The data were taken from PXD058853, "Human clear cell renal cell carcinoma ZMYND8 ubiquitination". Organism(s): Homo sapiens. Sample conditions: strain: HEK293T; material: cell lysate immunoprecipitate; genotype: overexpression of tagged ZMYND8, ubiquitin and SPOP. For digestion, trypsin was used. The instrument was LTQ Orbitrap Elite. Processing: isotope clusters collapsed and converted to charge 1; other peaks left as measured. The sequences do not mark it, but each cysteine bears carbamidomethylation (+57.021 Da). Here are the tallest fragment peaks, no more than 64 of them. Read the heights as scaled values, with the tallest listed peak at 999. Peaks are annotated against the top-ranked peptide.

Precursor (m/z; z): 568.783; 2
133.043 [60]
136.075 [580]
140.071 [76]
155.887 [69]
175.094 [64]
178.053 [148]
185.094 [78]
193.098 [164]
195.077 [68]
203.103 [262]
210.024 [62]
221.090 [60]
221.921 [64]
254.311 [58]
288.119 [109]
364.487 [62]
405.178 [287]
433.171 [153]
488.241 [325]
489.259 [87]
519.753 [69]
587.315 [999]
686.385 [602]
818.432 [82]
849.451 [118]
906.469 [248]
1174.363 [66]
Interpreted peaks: [(203.10, "y2"), (587.32, "y5"), (686.39, "y6"), (849.45, "y7"), (906.47, "y8"), (288.12, "b3"), (185.09, "y2-H2O"), (433.17, "b4-H2O"), (136.08, "imm Y")]
Candidate peptides:
#1 ETGYVVERPS 99%
Formula: C49H77N13O18; Share of listed intensity explained: 63%; Organism: Homo sapiens; Termini: one end was not made by the enzyme; Stretches of unproven order: E1-T2, V6-R8, P9-S10